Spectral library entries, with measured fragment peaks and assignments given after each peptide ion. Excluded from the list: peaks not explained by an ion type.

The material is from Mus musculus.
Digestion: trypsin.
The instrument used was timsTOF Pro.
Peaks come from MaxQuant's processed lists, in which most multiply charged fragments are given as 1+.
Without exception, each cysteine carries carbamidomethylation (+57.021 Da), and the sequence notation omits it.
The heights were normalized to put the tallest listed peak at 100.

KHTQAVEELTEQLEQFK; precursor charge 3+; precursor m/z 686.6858
<pre>
[294.1779,18] "y2"
[453.2209,10] "b8-H2O²⁺"
[533.2751,10] "y4-H2O"
[551.2773,19] "y4"
[624.3088,14] "y10-NH3²⁺"
[633.8172,28] "b11²⁺"
[664.3661,100] "y5"
[688.3525,25] "y11-H2O²⁺"
[775.3845,11] "y6-NH3"
[776.4007,20] "b7-H2O"
[792.4245,72] "y6"
[882.9385,15] "b15²⁺"
[921.4648,60] "y7"
[923.4505,23] "b8"
[1018.5318,10] "b9-H2O"
[1022.5191,65] "y8"
[1036.5428,34] "b9"
[1135.6136,18] "y9"
[1394.6816,51] "b12"
[1636.8188,17] "b14"
</pre>
Probability correct: 0.99